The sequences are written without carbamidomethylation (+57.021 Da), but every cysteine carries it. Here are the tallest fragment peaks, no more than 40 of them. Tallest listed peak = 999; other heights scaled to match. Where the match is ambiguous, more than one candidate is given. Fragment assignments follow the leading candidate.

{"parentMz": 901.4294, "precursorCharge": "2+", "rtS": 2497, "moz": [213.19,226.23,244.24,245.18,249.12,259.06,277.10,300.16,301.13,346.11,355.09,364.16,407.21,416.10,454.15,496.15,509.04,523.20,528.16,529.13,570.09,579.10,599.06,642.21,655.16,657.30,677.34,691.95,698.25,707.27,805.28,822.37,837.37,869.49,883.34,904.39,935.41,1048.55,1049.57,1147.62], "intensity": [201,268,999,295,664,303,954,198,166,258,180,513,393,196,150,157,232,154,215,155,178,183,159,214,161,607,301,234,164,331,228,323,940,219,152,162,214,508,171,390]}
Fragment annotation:
- 244.24: y2+ +PK
- 407.21: y3+ +Y
- 707.27: y5+ +HY
- 822.37: y6+ +D
- 935.41: y7+ +L
- 1048.55: y8+ +L
- 1147.62: y9+ +V
- 277.10: b2+ +M[+15.9949]E
- 364.16: b3+ +S
- 655.16: b5+ +YQ
- 226.23: y2-H2O+
- 805.28: y6-NH3+
- 259.06: b2-H2O+
- 346.11: b3-H2O+
- 509.04: b4-H2O+
- 249.12: a2+
- 1049.57: y8+ M+1
Interpretation: M[+15.9949]ESYQVLLDHYYPK
Assignment confidence: very high, 99%
Alternative assignments: none close
Modifications: oxidation on M1
Chemical formula: C83H120N18O25S
Share of listed intensity explained: 55%
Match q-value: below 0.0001
Protein's organism: Bacillus subtilis
Order taken from the database: M1-E2, Y4-Q5, H10-Y11, P13-K14

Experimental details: The sample under study is from Bacillus subtilis subsp. subtilis NCIB 3610 = ATCC 6051 = DSM 10. The digestion used trypsin. These are HCD spectra. Expect fragment mass errors of up to 0.5 m/z.